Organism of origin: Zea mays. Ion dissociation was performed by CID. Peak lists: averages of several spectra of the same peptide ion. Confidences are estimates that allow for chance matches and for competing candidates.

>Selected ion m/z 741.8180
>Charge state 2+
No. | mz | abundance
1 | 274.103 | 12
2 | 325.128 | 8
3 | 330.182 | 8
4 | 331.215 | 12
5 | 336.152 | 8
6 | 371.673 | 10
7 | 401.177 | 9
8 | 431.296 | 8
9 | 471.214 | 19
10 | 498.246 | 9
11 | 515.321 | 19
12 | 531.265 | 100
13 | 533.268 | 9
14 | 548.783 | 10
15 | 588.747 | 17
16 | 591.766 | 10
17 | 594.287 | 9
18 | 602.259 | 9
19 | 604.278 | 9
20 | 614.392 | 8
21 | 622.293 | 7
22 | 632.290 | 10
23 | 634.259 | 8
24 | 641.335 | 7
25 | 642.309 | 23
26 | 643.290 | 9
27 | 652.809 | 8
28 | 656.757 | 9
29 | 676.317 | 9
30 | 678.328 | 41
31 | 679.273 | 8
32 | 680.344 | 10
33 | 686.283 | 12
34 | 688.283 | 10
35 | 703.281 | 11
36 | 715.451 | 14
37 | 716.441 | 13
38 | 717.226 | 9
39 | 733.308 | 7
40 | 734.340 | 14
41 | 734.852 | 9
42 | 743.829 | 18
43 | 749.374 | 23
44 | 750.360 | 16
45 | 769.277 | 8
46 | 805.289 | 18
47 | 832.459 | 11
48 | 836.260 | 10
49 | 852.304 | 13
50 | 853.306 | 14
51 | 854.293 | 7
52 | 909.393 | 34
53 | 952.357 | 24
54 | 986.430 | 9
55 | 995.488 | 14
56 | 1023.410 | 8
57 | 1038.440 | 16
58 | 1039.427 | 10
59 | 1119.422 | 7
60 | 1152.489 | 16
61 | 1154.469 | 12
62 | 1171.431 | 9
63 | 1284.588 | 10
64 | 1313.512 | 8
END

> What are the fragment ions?
y4	531.265
y5	678.328
y6	749.374
y7	909.393
y8	1038.440
y9	1152.489
y10^2+	656.757
b7	805.289
b8	952.357
b6-17	717.226
prec-17^2+	733.308
y8 iso1	1039.427

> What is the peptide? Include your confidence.
VAC(+57.02)NEC(+57.02)AFPVC(+57.02)R
Estimated confidence: very strong, 99%
Runners-up: none

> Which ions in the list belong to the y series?
y4, y5, y6, y7, y8, y9 and y10.